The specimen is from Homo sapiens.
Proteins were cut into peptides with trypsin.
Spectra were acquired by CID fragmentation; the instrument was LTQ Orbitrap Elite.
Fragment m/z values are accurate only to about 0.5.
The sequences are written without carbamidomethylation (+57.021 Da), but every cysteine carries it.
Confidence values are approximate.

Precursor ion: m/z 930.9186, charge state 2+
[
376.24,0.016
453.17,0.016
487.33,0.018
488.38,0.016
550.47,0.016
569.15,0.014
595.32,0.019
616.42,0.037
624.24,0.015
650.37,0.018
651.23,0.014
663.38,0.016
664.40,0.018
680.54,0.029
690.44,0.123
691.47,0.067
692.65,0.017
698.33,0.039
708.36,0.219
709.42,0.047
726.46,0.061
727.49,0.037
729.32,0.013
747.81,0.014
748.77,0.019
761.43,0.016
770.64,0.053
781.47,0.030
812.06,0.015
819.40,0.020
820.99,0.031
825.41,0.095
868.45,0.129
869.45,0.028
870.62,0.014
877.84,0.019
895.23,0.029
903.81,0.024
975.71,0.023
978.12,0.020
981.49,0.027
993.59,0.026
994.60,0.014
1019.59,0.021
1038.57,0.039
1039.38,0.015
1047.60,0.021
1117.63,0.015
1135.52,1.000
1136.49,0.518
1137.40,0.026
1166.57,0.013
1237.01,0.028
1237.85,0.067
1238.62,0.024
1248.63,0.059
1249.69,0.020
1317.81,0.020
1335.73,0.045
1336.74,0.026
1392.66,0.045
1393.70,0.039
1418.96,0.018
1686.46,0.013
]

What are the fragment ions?
y5	650.37
y6	781.47
y7	868.45
y8	981.49
y9	1038.57
y10	1135.52
y11	1248.63
y12	1335.73
y13	1392.66
y14²⁺	770.64
y15²⁺	820.99
b7	726.46
b10	993.59
b7-H2O	708.36
b10-H2O	975.71
a7	698.33
b7 iso1	727.49
y7 iso1	869.45
b10 iso1	994.60
y9 iso1	1039.38
y10 iso1	1136.49
y11 iso1	1249.69
y12 iso1	1336.74
y13 iso1	1393.70

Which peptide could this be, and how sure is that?
GYTFGSLPGLSMCAEDR
Reliability: 0.99

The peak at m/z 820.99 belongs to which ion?
m/z 820.99: y15²⁺, the last 15 residues (TFGSLPGLSMCAEDR), charge 2+.

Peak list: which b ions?
b7 and b10.

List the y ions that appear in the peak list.
y5, y6, y7, y8, y9, y10, y11, y12, y13, y14 and y15.